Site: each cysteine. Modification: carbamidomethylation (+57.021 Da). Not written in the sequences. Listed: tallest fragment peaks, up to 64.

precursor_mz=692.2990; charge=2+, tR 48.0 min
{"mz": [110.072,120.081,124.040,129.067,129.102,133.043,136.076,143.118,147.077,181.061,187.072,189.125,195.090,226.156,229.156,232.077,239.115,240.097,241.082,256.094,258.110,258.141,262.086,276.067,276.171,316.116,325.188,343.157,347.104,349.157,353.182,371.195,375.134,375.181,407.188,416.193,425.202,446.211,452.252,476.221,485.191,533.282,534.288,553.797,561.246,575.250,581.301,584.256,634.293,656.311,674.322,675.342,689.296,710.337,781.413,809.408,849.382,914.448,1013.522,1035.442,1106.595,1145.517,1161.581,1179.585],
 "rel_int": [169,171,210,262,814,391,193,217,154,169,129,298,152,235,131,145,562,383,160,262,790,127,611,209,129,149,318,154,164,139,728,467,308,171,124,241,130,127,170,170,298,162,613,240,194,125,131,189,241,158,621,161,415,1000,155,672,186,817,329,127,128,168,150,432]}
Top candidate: NM[Oxidation]ITGTSQADCAV
Match confidence: fairly high
Other possibilities: none in contention
Modified residues: oxidation on M2
Elemental formula: C53H90N16O23S2
Precursor error: +2.0 ppm
Matched intensity: 12%
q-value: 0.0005
Precursor neutral mass: 1382.583 Da
Specificity: one end was not made by the enzyme
Order not shown by the fragments: N1-M2, I3-T4, G5-T6, S7-Q8, A9-D10, A12-V13
Peak assignments: 262.086 -> b2, 133.043 -> imm C(cam), 189.125 -> y2, 634.293 -> b6, 849.382 -> b8, 476.221 -> b4, 349.157 -> y3, 1035.442 -> b10

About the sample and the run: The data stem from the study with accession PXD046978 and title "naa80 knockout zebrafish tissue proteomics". organism=Danio rerio. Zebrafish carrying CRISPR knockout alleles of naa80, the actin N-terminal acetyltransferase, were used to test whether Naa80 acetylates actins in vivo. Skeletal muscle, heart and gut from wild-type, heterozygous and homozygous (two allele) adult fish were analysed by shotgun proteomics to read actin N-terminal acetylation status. Sample details: material: gut; genotype: wild type. The protease here was trypsin. Acquisition details: instrument Orbitrap Exploris 480, fragmentation HCD.